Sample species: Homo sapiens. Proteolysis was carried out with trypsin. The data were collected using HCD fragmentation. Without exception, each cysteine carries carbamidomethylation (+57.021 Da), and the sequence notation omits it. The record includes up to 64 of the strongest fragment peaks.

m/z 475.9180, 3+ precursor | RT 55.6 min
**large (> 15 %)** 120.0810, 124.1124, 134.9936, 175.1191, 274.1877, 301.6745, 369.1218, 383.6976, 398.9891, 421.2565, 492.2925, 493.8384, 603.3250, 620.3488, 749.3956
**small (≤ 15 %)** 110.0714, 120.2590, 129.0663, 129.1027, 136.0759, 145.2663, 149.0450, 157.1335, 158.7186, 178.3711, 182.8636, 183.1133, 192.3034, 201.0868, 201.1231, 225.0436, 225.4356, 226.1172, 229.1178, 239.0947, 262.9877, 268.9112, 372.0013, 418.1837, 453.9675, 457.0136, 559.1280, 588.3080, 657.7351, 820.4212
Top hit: LDLYTAEQAFVR [very high, 99%]
Modifications: none
Theoretical neutral mass: 1424.7300 Da
Precursor error: +1.5 ppm
Matched intensity: 47%
Bonds covered: 8 of 11
Source protein: WD repeat-containing protein 35 (WDR35, Q9P2L0)
Location: 710-721
Taxon: Homo sapiens
Residues whose order the peaks leave open: L1-D2, L3-T5
Peaks accounted for: {"492.2925": "y4", "421.2565": "y3", "620.3488": "y5", "120.0810": "immonium F", "175.1191": "y1", "274.1877": "y2", "603.3250": "y5-17", "749.3956": "y6", "136.0759": "immonium Y", "201.0868": "AE internal", "229.1178": "b2", "820.4212": "y7", "201.1231": "a2", "588.3080": "b5-18"}